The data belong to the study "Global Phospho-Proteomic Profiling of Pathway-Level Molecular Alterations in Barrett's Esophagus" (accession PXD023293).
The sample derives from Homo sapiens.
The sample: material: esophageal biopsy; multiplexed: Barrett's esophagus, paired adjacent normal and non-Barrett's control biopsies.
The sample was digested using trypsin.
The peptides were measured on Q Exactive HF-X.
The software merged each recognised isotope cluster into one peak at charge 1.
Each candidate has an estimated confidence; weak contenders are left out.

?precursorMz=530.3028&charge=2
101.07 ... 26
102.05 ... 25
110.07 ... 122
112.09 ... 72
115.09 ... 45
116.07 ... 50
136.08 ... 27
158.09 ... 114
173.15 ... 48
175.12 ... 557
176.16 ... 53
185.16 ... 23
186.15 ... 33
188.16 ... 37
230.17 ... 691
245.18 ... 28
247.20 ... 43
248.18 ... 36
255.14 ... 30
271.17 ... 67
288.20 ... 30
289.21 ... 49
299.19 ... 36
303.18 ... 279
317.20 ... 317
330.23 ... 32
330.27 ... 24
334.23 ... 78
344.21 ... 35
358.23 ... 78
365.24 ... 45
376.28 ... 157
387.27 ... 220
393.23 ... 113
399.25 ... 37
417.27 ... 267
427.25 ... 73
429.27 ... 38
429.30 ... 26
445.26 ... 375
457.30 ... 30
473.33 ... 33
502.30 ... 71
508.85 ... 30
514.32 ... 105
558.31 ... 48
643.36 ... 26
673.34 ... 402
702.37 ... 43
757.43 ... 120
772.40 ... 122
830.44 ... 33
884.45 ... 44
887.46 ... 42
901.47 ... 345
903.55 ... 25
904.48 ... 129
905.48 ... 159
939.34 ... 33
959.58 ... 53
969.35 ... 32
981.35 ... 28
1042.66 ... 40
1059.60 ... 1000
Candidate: [+229.1629]-QAEDVIR
Assignment confidence: 0.99
PTMs: a TMT 6/10/11-plex tag on the N-terminus
Elemental formula: C42[13C]4H79N12[15N]O15
Calculated monoisotopic mass: 1058.5923 Da
Bond coverage: 6 of 6
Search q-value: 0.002
Protein's organism: Homo sapiens
Ions assigned: 101.07 -> imm(Q), 102.05 -> imm(E), 112.09 -> imm(R-NH3), 158.09 -> y(1)-NH3, 175.12 -> y(1), 230.17 -> cleaved tag, 271.17 -> y(2)-NH3, 288.20 -> y(2), 330.23 -> a(1), 358.23 -> b(1), 387.27 -> y(3), 429.27 -> b(2), 502.30 -> y(4), 558.31 -> b(3), 673.34 -> b(4), 702.37 -> y(6), 772.40 -> b(5), 1059.60 -> parent